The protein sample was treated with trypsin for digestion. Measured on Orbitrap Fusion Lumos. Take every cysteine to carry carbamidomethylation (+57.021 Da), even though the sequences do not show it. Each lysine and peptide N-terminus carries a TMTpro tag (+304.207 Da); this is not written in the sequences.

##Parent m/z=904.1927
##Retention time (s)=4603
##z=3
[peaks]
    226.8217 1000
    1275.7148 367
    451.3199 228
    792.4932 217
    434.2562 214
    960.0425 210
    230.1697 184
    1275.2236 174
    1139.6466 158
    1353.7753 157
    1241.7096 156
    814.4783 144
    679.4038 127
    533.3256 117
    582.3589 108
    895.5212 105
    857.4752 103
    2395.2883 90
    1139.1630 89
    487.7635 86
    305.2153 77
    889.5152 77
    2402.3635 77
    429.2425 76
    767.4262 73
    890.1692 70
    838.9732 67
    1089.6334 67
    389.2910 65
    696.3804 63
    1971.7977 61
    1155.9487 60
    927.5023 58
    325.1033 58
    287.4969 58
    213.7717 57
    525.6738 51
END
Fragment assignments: -
Rank 1: no confident match